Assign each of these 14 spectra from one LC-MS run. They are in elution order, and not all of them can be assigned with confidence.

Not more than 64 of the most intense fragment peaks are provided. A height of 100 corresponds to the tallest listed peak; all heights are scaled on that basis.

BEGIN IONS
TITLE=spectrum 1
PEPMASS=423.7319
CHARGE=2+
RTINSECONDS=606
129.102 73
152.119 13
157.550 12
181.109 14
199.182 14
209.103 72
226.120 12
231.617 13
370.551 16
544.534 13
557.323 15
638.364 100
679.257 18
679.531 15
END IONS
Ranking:
1. AHPAPTPR (25%)
2. anything else (75%)
Neutral mass: 845.449 Da
Explained peaks:
  181.109 a2
  209.103 b2
  638.364 y6

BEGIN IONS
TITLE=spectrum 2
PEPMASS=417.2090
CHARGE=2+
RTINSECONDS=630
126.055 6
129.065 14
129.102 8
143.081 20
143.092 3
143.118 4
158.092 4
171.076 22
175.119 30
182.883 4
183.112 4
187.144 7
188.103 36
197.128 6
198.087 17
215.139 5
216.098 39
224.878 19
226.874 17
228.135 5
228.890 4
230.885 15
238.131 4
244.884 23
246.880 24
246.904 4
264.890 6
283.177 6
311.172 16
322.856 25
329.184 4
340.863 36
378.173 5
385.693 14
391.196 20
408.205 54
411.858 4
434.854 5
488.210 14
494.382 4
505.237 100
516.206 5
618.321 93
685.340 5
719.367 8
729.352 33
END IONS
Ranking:
1. NTINSER (90%)
Theoretical neutral mass: 832.4039 Da
Precursor mass error: -0.5 ppm
Bonds covered: 5 of 6
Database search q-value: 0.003
Neutral mass: 832.403 Da
Explained peaks:
  158.092 y1-NH3
  175.119 y1
  187.144 int. TI-CO
  188.103 a2
  197.128 int. TI-H2O
  198.087 b2-H2O
  215.139 int. TI
  216.098 b2
  228.135 int. IN
  311.172 b3-H2O
  329.184 b3
  391.196 y3
  408.205 precursor-H2O²⁺
  488.210 y4-NH3
  505.237 y4
  618.321 y5
  719.367 y6

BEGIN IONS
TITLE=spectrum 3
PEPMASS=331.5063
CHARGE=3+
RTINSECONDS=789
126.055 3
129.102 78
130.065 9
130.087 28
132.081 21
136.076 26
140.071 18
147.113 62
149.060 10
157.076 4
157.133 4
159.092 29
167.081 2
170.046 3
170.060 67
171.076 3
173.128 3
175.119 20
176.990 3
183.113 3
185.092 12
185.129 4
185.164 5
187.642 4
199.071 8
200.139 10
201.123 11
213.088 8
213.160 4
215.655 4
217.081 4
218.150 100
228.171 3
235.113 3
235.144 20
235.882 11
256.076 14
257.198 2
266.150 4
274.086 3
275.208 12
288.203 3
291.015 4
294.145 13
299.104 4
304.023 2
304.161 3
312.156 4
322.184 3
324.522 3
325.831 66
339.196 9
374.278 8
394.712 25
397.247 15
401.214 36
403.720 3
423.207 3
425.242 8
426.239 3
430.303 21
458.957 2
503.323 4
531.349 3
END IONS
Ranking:
1. WESSEVKK (90%)
Theoretical neutral mass: 991.4975 Da
Precursor mass error: -0.4 ppm
Bonds covered: 6 of 7
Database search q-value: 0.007
Neutral mass: 991.497 Da
Explained peaks:
  129.102 y1-H2O
  130.087 y1-NH3
  147.113 y1
  159.092 immonium W
  187.642 y3²⁺
  257.198 y2-H2O
  275.208 y2
  325.831 precursor-NH3³⁺
  339.196 y6²⁺
  374.278 y3
  394.712 y7-H2O²⁺
  403.720 y7²⁺
  503.323 y4

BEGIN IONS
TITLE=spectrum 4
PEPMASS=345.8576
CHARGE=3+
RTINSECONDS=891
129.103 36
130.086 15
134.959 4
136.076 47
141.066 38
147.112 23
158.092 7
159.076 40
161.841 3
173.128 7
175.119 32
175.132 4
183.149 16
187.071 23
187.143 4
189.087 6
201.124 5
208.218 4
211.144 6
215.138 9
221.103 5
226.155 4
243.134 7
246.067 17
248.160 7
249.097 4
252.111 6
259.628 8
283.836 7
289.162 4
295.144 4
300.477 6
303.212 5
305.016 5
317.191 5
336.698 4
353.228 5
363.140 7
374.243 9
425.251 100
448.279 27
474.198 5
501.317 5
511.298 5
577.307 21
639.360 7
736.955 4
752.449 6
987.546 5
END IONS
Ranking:
1. GEPLQHNLK (98%)
Theoretical neutral mass: 1034.5509 Da
Precursor mass error: +0.1 ppm
Bonds covered: 6 of 8
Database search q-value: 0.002
Neutral mass: 1034.551 Da
Explained peaks:
  129.103 y1-H2O
  130.086 y1-NH3
  147.112 y1
  159.076 a2
  187.071 b2
  283.836 y7³⁺
  374.243 y3
  425.251 y7²⁺
  511.298 y4
  639.360 y5
  752.449 y6

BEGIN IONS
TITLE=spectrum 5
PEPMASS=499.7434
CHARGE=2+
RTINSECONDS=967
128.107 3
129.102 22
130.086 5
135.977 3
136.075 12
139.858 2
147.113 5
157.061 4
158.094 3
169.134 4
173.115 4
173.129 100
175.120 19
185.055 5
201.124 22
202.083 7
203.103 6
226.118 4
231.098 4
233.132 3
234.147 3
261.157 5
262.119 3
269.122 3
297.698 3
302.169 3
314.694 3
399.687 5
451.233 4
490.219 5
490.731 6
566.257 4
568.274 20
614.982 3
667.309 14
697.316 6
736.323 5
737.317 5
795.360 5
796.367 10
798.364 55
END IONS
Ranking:
1. SITEGSYNK (80%)
2. anything else (20%)
Neutral mass: 997.472 Da
Explained peaks:
  129.102 y1-H2O
  130.086 y1-NH3
  136.075 immonium Y
  147.113 y1
  173.129 a2
  201.124 b2
  203.103 int. TE-CO
  231.098 int. TE
  261.157 y2
  302.169 b3
  399.687 y7²⁺
  568.274 y5
  697.316 y6
  798.364 y7
Probably co-isolated: SNQTDFER/2 at m/z 498.72, with y1 175.120, b2 202.083, y3 451.233, y4 566.257, y5 667.309, y6 795.360

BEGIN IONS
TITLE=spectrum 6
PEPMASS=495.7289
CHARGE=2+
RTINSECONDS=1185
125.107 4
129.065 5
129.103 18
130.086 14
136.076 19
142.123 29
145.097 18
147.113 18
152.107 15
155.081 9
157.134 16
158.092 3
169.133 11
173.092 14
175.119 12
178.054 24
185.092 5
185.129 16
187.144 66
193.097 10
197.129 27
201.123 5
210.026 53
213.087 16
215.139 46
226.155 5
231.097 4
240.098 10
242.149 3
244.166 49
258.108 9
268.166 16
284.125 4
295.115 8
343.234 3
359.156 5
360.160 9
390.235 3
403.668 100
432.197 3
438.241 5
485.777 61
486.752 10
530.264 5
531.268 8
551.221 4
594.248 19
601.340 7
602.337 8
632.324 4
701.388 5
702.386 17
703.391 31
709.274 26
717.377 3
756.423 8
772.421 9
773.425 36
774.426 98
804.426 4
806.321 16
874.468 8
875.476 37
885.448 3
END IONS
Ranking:
1. LAPDVC(cam)C(cam)R (60%)
2. anything else (40%)
Neutral mass: 989.443 Da
Explained peaks:
  157.134 a2
  158.092 y1-NH3
  175.119 y1
  185.129 b2
  403.668 y6²⁺
  594.248 y4
  709.274 y5
  806.321 y6

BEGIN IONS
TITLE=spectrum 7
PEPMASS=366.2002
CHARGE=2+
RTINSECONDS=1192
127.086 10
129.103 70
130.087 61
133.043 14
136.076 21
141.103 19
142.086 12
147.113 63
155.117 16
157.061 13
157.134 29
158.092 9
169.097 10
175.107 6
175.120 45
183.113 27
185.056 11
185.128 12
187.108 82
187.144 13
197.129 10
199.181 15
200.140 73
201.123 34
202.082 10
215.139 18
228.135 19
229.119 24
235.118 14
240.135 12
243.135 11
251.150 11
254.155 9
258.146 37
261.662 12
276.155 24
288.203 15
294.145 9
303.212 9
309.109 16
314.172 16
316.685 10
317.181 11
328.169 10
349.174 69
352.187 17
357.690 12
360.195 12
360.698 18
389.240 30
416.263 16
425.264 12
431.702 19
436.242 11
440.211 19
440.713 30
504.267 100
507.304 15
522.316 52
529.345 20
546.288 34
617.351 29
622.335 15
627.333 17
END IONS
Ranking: not identified
Neutral mass: 730.386 Da

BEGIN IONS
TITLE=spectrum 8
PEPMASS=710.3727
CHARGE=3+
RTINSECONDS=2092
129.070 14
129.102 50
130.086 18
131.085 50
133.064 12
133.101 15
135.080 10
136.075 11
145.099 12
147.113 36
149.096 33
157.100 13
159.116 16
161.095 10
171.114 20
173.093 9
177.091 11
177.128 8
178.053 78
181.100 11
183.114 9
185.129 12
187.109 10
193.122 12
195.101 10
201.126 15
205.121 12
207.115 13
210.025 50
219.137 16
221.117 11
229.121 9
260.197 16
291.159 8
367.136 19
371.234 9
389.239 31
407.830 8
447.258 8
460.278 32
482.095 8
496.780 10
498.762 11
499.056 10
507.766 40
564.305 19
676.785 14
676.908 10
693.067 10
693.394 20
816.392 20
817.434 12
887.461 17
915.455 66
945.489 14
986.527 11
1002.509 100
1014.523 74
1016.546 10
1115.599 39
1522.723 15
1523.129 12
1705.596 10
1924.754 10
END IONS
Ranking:
1. LNREESSVVLGEEQVAELK (99%)
Theoretical neutral mass: 2128.1012 Da
Precursor mass error: -2.3 ppm
Bonds covered: 9 of 18
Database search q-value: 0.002
Neutral mass: 2128.096 Da
Explained peaks:
  129.102 y1-H2O
  130.086 y1-NH3
  147.113 y1
  171.114 int. LG
  187.109 int. SV
  260.197 y2
  389.239 y3
  460.278 y4
  498.762 b9-H2O²⁺
  507.766 b9²⁺
  564.305 b10²⁺
  816.392 b7
  887.461 a8
  915.455 b8
  945.489 y8
  986.527 a9
  1002.509 y9
  1014.523 b9
  1115.599 y10

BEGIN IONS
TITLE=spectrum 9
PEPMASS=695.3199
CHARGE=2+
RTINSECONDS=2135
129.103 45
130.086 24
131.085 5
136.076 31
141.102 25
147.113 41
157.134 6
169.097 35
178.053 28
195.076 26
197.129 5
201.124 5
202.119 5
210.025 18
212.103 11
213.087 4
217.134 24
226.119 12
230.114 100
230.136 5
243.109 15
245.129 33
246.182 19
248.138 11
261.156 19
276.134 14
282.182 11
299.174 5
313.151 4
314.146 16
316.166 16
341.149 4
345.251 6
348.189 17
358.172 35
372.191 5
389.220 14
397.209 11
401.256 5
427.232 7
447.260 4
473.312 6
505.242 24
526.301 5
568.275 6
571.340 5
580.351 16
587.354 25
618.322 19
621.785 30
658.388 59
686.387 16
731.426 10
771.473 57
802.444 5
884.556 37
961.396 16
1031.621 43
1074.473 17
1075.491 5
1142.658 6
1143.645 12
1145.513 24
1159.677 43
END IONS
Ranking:
1. FPALDDYGYSNK (99%)
Theoretical neutral mass: 1388.6248 Da
Precursor mass error: +0.3 ppm
Bonds covered: 8 of 11
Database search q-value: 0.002
Neutral mass: 1388.625 Da
Explained peaks:
  129.103 y1-H2O
  130.086 y1-NH3
  136.076 immonium Y
  147.113 y1
  217.134 a2
  245.129 b2
  261.156 y2
  282.182 int. PAL
  316.166 b3
  348.189 y3
  397.209 int. PALD
  568.275 y5
  621.785 y11²⁺
  961.396 y8
  1074.473 y9
  1145.513 y10
Probably co-isolated: TQQFLLANQVVK/2 at m/z 694.90, with b2 230.114, y2 246.182, y3 345.251, b3 358.172, y4 473.312, b4 505.242, y5 587.354, b5 618.322, y6 658.388, y7 771.473, b7 802.444, y8 884.556, y9 1031.621

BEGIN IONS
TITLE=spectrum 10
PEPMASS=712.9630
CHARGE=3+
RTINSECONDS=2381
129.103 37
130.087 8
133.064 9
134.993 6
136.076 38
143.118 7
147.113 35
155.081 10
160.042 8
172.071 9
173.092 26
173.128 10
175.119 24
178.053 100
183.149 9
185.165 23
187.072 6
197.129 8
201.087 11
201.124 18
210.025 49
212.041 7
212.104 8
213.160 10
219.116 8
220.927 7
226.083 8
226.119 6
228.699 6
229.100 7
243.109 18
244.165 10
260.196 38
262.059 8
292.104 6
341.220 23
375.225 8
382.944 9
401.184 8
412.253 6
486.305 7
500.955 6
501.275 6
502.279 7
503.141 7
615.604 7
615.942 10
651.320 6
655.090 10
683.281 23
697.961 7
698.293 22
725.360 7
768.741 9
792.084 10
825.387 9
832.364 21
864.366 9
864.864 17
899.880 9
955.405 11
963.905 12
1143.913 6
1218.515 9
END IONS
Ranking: unidentified
Neutral mass: 2135.867 Da

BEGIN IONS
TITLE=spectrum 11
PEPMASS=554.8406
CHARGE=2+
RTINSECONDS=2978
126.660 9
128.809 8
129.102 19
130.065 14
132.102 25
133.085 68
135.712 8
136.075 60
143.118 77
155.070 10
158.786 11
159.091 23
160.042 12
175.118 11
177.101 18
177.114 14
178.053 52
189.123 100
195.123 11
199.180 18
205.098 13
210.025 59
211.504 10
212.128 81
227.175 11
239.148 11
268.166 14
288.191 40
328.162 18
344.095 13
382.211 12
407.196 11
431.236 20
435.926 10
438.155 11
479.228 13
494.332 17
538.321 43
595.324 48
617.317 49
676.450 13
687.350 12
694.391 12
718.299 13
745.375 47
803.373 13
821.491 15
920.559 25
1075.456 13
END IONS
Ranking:
1. ILPGINGGVVGI (85%)
2. anything else (15%)
Theoretical neutral mass: 1107.6652 Da
Precursor mass error: +1.3 ppm
Bonds covered: 5 of 11
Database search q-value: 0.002
Neutral mass: 1107.667 Da
Explained peaks:
  132.102 y1
  189.123 y2
  199.180 a2
  227.175 b2
  268.166 int. LPG
  288.191 y3
  328.162 int. NGGV
  382.211 int. PGIN
  494.332 b5
  821.491 b9
  920.559 b10

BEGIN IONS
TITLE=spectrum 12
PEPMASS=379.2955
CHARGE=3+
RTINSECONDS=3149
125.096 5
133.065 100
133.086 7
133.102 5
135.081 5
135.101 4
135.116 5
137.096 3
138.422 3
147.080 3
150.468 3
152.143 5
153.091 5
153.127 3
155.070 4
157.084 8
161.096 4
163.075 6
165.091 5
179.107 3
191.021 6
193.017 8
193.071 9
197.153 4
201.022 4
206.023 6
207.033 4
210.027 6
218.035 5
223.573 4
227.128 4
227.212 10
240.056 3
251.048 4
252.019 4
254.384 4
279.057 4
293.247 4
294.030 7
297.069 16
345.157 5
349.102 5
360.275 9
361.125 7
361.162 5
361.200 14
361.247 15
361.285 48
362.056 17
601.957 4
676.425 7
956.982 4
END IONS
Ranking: none found
Neutral mass: 1134.865 Da

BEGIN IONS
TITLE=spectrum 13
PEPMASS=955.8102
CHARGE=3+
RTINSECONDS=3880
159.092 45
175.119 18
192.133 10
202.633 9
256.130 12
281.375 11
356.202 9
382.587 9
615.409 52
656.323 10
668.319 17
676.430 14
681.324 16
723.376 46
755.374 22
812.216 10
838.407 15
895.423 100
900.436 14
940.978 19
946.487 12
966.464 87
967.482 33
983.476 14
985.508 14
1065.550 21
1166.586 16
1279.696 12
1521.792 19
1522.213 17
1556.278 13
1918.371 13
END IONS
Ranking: unidentified
Neutral mass: 2864.409 Da

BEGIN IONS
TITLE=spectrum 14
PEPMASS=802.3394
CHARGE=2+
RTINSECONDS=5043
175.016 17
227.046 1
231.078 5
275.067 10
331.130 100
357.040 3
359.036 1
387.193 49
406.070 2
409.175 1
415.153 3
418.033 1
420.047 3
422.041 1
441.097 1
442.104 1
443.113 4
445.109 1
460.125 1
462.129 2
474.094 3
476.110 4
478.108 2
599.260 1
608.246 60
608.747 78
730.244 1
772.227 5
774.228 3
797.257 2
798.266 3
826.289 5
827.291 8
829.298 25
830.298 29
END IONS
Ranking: unidentified
Neutral mass: 1602.664 Da

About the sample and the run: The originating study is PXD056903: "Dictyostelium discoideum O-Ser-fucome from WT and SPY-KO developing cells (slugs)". Sample source (organism): Dictyostelium discoideum. Sample conditions: strain: AX3; genotype: wild type; treatment: immunoprecipitation with anti-O-Ser-fucose antibody; extract: anti-FOS immunoprecipitate. The proteins had been digested by trypsin. For these measurements the instrument was Q Exactive Plus and fragmentation was done by HCD.